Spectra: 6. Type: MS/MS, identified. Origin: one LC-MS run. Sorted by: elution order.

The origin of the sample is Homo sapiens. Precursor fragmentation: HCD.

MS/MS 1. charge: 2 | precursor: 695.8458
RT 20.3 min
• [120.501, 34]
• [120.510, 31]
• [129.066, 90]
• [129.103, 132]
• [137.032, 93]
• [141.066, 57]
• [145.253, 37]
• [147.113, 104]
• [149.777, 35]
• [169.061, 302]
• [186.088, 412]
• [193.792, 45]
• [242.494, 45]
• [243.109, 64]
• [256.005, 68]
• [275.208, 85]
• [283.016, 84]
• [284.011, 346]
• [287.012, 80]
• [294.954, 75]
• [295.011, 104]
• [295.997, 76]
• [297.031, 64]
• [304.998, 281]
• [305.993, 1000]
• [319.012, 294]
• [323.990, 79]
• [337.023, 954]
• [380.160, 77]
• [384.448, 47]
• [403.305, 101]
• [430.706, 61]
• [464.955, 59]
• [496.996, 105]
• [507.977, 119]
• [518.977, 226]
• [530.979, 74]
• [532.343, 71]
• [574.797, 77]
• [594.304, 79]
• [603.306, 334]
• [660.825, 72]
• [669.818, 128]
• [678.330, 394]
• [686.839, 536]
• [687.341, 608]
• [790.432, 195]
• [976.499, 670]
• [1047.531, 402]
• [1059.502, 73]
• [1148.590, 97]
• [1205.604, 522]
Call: GQGTAGEEEEKKK
ID confidence: very strong, 99%
Protein: Density-regulated protein (DENR, O43583)
Position in protein: 83-95
Peak labels: 129.066: internal-AG; 129.103: y1-H2O; 147.113: y1; 169.061: b2-NH3; 186.088: b2; 243.109: b3; 275.208: y2; 403.305: y3; 532.343: y4; 574.797: y10^2+; 594.304: y11-H2O^2+; 603.306: y11^2+; 686.839: prec-H2O^2+; 687.341: prec-NH3^2+; 790.432: y6; 976.499: y8; 1047.531: y9; 1148.590: y10; 1205.604: y11

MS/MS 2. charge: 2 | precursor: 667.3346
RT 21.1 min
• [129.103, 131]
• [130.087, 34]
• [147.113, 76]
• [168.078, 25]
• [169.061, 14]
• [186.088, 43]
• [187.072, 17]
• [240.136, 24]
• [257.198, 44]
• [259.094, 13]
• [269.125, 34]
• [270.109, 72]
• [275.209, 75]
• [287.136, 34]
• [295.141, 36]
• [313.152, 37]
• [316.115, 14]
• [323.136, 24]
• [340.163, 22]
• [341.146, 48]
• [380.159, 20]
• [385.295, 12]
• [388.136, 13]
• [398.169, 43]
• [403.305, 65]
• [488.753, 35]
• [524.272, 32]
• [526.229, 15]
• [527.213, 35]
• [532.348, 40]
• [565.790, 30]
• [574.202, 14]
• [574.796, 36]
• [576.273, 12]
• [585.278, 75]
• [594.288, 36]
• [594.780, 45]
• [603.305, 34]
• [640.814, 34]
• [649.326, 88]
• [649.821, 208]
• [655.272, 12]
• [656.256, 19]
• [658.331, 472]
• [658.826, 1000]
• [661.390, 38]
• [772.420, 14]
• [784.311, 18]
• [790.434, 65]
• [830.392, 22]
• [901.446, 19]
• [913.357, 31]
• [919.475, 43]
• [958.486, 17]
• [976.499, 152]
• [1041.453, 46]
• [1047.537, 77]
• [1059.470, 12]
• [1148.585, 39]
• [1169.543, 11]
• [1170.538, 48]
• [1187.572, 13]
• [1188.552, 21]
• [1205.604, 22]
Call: QGTAGEEEEKKK
ID confidence: very strong, 99%
Protein: Density-regulated protein (DENR, O43583)
Position in protein: 84-95
Peak labels: 129.103: y1-H2O; 130.087: y1-NH3; 147.113: y1; 168.078: b2-H2O; 169.061: b2-NH3; 186.088: b2; 187.072: internal-GE; 257.198: y2-H2O; 259.094: internal-EE; 269.125: b3-H2O; 270.109: b3-NH3; 275.209: y2; 287.136: b3; 316.115: internal-GEE; 340.163: b4-H2O; 341.146: b4-NH3; 385.295: y3-H2O; 388.136: internal-EEE; 398.169: b5-NH3; 403.305: y3; 488.753: y8^2+; 524.272: y9^2+; 526.229: b6-H2O; 527.213: b6-NH3; 532.348: y4; 565.790: y10-H2O^2+; 574.796: y10^2+; 585.278: b11-H2O^2+; 594.288: b11^2+; 603.305: y11^2+; 655.272: b7-H2O; 656.256: b7-NH3; 658.331: prec-H2O^2+; 658.826: prec-NH3^2+; 661.390: y5; 772.420: y6-H2O; 784.311: b8-H2O; 790.434: y6; 913.357: b9-H2O; 919.475: y7; 958.486: y8-H2O; 976.499: y8; 1041.453: b10-H2O; 1047.537: y9; 1059.470: b10; 1148.585: y10; 1169.543: b11-H2O; 1170.538: b11-NH3; 1205.604: y11

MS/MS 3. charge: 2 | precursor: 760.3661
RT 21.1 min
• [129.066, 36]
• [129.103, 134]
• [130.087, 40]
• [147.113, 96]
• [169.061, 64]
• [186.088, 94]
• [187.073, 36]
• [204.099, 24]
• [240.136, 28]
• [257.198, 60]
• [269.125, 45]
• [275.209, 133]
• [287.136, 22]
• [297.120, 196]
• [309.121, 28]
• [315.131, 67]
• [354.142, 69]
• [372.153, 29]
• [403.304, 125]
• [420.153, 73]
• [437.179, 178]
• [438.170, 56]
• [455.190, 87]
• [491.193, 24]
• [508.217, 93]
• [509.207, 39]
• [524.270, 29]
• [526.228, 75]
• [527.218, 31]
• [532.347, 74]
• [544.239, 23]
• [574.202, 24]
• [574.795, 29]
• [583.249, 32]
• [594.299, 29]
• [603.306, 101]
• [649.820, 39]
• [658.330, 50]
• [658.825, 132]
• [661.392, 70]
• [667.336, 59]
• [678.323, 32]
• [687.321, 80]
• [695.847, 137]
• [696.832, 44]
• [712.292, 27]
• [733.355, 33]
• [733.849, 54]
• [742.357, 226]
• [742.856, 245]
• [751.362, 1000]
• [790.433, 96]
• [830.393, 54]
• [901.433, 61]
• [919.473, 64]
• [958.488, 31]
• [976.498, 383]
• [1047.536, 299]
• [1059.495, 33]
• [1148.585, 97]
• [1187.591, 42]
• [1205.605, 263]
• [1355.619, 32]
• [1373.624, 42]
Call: EGQGTAGEEEEKKK
ID confidence: very strong, 99%
Protein: Density-regulated protein (DENR, O43583)
Position in protein: 82-95
Peak labels: 129.066: internal-AG; 129.103: y1-H2O; 130.087: y1-NH3; 147.113: y1; 169.061: b2-H2O; 186.088: internal-GQ; 187.073: b2; 257.198: y2-H2O; 275.209: y2; 287.136: a3; 297.120: b3-H2O; 315.131: b3; 354.142: b4-H2O; 372.153: b4; 403.304: y3; 455.190: b5-H2O; 524.270: y9^2+; 526.228: b6-H2O; 532.347: y4; 544.239: b6; 574.795: y10^2+; 583.249: b7-H2O; 594.299: y11-H2O^2+; 603.306: y11^2+; 658.330: y12-H2O^2+; 658.825: y12-NH3^2+; 661.392: y5; 667.336: y12^2+; 687.321: b13^2+; 695.847: y13^2+; 712.292: b8-H2O; 751.362: prec-H2O^2+; 790.433: y6; 919.473: y7; 958.488: y8-H2O; 976.498: y8; 1047.536: y9; 1148.585: y10; 1187.591: y11-H2O; 1205.605: y11; 1355.619: b13-H2O; 1373.624: b13

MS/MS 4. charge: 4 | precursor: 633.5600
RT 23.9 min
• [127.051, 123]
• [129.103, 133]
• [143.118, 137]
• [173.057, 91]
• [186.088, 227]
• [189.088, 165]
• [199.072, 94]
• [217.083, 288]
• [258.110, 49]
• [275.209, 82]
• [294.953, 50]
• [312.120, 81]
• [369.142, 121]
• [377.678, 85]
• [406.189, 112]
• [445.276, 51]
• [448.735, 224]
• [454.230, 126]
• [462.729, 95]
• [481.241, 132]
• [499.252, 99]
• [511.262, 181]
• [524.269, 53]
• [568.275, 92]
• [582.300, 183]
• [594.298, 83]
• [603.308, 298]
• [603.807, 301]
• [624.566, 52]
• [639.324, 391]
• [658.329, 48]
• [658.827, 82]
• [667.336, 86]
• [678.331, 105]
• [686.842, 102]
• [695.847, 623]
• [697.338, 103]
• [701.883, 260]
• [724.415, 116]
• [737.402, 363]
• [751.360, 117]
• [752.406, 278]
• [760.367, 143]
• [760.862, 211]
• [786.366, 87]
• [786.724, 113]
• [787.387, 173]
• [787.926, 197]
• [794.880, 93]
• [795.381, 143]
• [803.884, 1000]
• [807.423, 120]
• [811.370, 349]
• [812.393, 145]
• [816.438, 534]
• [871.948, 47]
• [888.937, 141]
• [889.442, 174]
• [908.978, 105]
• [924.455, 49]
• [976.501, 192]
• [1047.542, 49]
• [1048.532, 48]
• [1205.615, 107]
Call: NSPKQEAGISEGQGTAGEEEEKKK
ID confidence: strong, 90%
Protein: Density-regulated protein (DENR, O43583)
Position in protein: 72-95
Peak labels: 129.103: y1-H2O; 258.110: internal-EAG; 275.209: y2; 524.269: y9^2+; 594.298: y11-H2O^2+; 603.308: y11^2+; 603.807: y11^2+ M+1; 658.329: y12-H2O^2+; 658.827: y12-NH3^2+; 667.336: y12^2+; 686.842: y13-H2O^2+; 695.847: y13^2+; 751.360: y14-H2O^2+; 760.367: y14^2+; 760.862: y14^2+ M+1; 794.880: y15-H2O^2+; 795.381: y15-NH3^2+; 803.884: y15^2+; 812.393: b8; 888.937: y17^2+; 889.442: y17^2+ M+1; 924.455: y18^2+; 976.501: y8; 1047.542: y9; 1205.615: y11

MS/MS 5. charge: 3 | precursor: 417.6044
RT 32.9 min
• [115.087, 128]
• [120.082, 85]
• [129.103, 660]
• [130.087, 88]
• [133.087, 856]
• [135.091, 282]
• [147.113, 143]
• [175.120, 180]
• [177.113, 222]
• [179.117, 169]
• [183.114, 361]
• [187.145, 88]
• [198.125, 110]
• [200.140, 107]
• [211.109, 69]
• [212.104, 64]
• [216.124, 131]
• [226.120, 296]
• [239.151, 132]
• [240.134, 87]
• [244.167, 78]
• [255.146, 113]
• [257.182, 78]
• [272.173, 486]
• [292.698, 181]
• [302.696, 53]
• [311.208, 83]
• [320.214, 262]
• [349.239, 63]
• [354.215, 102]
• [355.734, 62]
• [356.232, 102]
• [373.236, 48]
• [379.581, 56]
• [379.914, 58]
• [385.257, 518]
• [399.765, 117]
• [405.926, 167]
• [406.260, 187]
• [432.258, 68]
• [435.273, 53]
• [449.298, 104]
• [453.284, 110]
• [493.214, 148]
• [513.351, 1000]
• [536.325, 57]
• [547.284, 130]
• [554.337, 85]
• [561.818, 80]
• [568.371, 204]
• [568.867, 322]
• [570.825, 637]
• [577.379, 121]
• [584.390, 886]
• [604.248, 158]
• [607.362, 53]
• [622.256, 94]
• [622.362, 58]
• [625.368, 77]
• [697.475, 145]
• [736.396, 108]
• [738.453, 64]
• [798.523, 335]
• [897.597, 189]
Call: PQKVTIAKIPR
ID confidence: very strong, 99%
Protein: Density-regulated protein (DENR, O43583)
Position in protein: 112-122
Peak labels: 175.120: y1; 198.125: a2; 200.140: internal-AK; 226.120: b2; 255.146: y2-NH3; 257.182: y4^2+; 272.173: y2; 292.698: y5^2+; 349.239: y6^2+; 354.215: b3; 356.232: internal-QKV; 385.257: y3; 399.765: y7^2+; 435.273: b4-H2O; 449.298: y8^2+; 453.284: b4; 513.351: y4; 536.325: b5-H2O; 554.337: b5; 568.371: y10-H2O^2+; 568.867: y10-NH3^2+; 577.379: y10^2+; 584.390: y5; 697.475: y6; 738.453: b7; 798.523: y7; 897.597: y8

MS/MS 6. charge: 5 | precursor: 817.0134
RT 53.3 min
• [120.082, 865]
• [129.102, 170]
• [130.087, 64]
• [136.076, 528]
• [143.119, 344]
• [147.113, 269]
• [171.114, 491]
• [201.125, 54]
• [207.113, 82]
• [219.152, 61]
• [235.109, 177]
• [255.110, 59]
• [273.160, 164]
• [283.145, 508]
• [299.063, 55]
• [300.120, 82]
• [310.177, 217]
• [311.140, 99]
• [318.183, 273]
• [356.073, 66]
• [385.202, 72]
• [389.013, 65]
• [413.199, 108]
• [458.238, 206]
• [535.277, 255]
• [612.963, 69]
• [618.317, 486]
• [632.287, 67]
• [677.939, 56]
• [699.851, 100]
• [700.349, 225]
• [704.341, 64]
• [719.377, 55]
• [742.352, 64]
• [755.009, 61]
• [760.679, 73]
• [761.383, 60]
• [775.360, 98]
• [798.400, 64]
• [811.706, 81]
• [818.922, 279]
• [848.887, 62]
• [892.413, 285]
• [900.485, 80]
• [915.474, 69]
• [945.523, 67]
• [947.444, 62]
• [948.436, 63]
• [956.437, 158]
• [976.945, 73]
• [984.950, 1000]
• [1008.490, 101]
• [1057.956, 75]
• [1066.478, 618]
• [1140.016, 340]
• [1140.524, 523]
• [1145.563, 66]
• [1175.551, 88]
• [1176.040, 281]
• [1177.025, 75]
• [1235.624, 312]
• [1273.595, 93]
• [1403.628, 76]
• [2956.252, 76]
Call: M[Oxidation]HTKKRLLGTFFRVAFYGQSFFEEEDGKEYIYK
ID confidence: strong, 90%
Protein: Dedicator of cytokinesis protein 11 (DOCK11, Q5JSL3)
Position in protein: 1753-1785
Peak labels: 120.082: immonium F; 129.102: y1-H2O; 130.087: y1-NH3; 136.076: immonium Y; 143.119: internal-LG-CO; 147.113: y1; 171.114: internal-LG; 207.113: internal-SF-CO; 235.109: internal-SF; 283.145: internal-FY-CO; 310.177: y2; 311.140: internal-FY; 318.183: internal-VAF; 775.360: y12^2+; 848.887: y13^2+; 892.413: y14^2+; 900.485: y7; 956.437: y15^2+; 984.950: y16^2+; 1057.956: y17-NH3^2+; 1066.478: y17^2+; 1140.016: y18^2+; 1140.524: y18^2+ M+1; 1273.595: y10